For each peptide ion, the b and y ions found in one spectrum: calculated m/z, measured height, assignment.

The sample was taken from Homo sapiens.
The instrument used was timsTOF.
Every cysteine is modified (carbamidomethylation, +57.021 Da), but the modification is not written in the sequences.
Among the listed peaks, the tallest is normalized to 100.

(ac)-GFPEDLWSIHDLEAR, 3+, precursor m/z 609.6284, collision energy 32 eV
m/z = 246.16, ab = 50, ion = y2; m/z = 375.20, ab = 40, ion = y3; m/z = 488.28, ab = 65, ion = y4; m/z = 603.31, ab = 40, ion = y5; m/z = 670.30, ab = 54, ion = b11 2+;
m/z = 740.37, ab = 100, ion = y6; m/z = 742.36, ab = 33, ion = y12 2+; m/z = 791.36, ab = 57, ion = b13 2+; m/z = 1087.51, ab = 8, ion = b9

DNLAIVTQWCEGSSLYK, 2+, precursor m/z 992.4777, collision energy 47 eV
m/z = 343.16, ab = 100, ion = b3; m/z = 414.20, ab = 85, ion = b4; m/z = 527.28, ab = 46, ion = b5; m/z = 654.35, ab = 63, ion = y6; m/z = 783.39, ab = 68, ion = y7;
m/z = 943.42, ab = 75, ion = y8; m/z = 1129.50, ab = 69, ion = y9; m/z = 1257.56, ab = 30, ion = y10; m/z = 1641.79, ab = 33, ion = y14

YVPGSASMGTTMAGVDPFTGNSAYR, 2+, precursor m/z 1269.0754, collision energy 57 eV
m/z = 496.25, ab = 62, ion = y4; m/z = 504.25, ab = 64, ion = b5; m/z = 575.28, ab = 56, ion = b6; m/z = 662.31, ab = 45, ion = b7; m/z = 667.32, ab = 73, ion = y6;
m/z = 768.36, ab = 78, ion = y7; m/z = 793.35, ab = 91, ion = b8; m/z = 850.38, ab = 100, ion = b9; m/z = 1012.48, ab = 83, ion = y9; m/z = 1127.51, ab = 46, ion = y10;
m/z = 1183.51, ab = 37, ion = b12; m/z = 1283.60, ab = 44, ion = y12; m/z = 1311.57, ab = 9, ion = b14